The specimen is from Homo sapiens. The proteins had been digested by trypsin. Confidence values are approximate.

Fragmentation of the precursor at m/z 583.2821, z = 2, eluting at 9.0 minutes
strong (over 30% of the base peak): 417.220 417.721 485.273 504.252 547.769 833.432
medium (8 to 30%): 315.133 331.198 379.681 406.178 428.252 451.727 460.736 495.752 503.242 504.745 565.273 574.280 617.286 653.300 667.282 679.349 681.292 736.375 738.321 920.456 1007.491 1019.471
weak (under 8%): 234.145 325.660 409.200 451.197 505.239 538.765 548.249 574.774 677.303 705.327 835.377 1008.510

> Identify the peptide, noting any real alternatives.
1) ASSSPGH[Carbamidomethyl]GPPSK [90%]

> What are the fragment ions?
833.432 (y8) | 504.252 (y10^2) | 485.273 (y5) | 547.769 (y11^2) | 417.220 (y8^2) | 428.252 (y4) | 1007.491 (y10) | 736.375 (y7) | 460.736 (y9^2) | 315.133 (b4-H2O) | 679.349 (y6) | 574.280 (parent-H2O^2) | 681.292 (b7) | 920.456 (y9) | 653.300 (a7) | 738.321 (b8) | 331.198 (y3) | 451.727 (y9-H2O^2) | 1019.471 (b11) | 574.774 (parent-NH3^2) | 835.377 (b9) | 538.765 (y11-H2O^2) | 234.145 (y2)

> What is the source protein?
Glucagon receptor (GCGR, P47871), residues 435 to 446.

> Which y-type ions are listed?
y2, y3, y4, y5, y6, y7, y8, y9, y10 and y11.